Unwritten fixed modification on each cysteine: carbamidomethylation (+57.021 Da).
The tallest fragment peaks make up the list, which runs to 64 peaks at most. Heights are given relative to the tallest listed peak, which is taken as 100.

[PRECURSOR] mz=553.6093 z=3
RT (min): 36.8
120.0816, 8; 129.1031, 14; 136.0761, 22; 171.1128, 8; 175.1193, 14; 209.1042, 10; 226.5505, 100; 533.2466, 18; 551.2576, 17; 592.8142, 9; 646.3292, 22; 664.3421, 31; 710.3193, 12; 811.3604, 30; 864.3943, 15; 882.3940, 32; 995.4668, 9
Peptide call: HAASPSLLATYNEER [99%]
Chemical formula: C71H111N21O25
Backbone bonds with an ion: 7 of 14
Fragment annotation: 136.0761 (immonium Y), 175.1193 (y1), 209.1042 (b2), 533.2466 (b6-18), 551.2576 (b6), 646.3292 (b7-18), 664.3421 (b7), 710.3193 (y5), 811.3604 (y6), 864.3943 (y7-18), 882.3940 (y7)

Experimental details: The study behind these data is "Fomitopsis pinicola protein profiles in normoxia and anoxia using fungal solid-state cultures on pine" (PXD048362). Material from Fomitopsis pinicola was analysed. The digestion used trypsin. The spectra were recorded on Orbitrap Exploris 480.